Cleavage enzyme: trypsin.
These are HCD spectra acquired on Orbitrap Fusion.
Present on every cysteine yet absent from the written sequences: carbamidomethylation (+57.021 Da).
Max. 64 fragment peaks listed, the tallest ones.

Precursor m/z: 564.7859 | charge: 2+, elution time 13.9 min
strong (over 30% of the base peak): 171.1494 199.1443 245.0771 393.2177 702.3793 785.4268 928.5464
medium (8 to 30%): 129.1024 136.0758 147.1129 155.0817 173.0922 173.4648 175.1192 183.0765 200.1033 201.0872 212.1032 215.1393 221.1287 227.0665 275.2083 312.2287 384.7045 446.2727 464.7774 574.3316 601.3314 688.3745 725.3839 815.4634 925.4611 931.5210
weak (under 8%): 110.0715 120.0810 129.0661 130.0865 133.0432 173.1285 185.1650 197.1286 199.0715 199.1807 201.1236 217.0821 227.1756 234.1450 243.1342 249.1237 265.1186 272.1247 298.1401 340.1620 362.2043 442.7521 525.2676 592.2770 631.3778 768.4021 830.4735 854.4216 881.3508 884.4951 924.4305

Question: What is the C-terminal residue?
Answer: R = arginine.

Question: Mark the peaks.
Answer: y1 +R 175.1192, y4 +GTI 446.2727, y5 +Q 574.3316, y6 +N 688.3745, y7 +P 785.4268, y7 2+ 393.2177, y8 +V 884.4951, y8 2+ 442.7521, b2 +ED 245.0771, y7-NH3 768.4021, y7-NH3 2+ 384.7045, b2-H2O 227.0665, a2 217.0821, int PNQ 340.1620

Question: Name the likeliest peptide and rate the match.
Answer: EDVPNQGTIR (secure, 99%)

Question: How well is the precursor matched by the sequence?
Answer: The mass error is +0.1 ppm, as the calculated m/z is 564.7858.

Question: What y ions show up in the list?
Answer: y1, y4, y5, y6, y7 and y8.